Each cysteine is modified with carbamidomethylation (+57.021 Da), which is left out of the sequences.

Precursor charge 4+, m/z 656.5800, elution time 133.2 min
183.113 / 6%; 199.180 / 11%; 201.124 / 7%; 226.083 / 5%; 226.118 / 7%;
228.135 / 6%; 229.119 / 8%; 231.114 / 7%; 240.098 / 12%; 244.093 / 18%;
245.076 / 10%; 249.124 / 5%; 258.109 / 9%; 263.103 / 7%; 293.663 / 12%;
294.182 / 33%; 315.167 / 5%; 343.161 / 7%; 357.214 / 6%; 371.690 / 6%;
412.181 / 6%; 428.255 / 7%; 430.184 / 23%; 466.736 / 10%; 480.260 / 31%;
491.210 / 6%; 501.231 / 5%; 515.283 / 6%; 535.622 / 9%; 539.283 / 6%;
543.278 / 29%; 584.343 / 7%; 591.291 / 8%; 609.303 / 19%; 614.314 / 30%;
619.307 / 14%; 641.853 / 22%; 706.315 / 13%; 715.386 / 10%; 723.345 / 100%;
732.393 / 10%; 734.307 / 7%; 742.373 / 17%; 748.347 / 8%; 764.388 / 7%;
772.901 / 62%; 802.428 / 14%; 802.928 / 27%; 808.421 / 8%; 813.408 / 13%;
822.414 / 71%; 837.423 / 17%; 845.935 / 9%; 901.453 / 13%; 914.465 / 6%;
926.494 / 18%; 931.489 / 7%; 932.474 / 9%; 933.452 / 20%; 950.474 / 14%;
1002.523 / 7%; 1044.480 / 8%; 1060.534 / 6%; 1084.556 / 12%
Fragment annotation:
y(2) +FK: 294.18
y(3) +W: 480.26
y(4) +E: 609.30
y(5) +N: 723.35
y(6) +V: 822.41
y(7) +Q: 950.47
b(3) +ADK: 315.17
b(5) +DL: 543.28
b(6) +A: 614.31
b(7) +Q: 742.37
b(7)(2+): 371.69
b(8) +A: 813.41
b(9) +L: 926.49
b(11)(2+) +KL: 584.34
b(12)(2+) +D: 641.85
b(13)(2+) +F: 715.39
b(14)(2+) +D: 772.90
b(15)(2+) +E: 837.42
b(16)(2+) +Q: 901.45
y(4)-H2O: 591.29
y(5)-NH3: 706.32
y(7)-NH3: 933.45
y(7)-H2O(2+): 466.74
b(4)-H2O: 412.18
b(14)-NH3(2+): 764.39
a(5): 515.28
int(DL-CO): 201.12
int(NE-H2O): 226.08
int(QV): 228.14
int(DL): 229.12
int(EQ-H2O): 240.10
int(NE): 244.09
int(DE): 245.08
int(EQ): 258.11
int(DF): 263.10
int(VNE): 343.16
int(KDL): 357.21
int(LDFD): 491.21
Leading candidate: ADKDLAQALKLDFDEQVNEWFK (prob. 99%)
Modified residues: none
Molecular formula: C119H179N29O38
Calculated monoisotopic mass: 2622.2966 Da
Mass error: -2.2 ppm
Share of listed intensity explained: 73%
Bond coverage: 16 of 21
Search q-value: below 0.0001
Protein match: Hsp70-interacting protein N-terminal domain-containing protein (NEMVEDRAFT_v1g79755, A7RFM8)
Protein's organism: Nematostella vectensis
Stretches of unproven order: A1-K3, D4-L5, K10-L11, F21-K22

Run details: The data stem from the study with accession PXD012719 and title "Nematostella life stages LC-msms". Species of origin: Nematostella vectensis. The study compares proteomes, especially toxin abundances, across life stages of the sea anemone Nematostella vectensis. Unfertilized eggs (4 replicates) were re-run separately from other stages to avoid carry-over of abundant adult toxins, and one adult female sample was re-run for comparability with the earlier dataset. Proteins were digested with trypsin. The peptide ions were fragmented by HCD; the mass spectrometer was Q Exactive.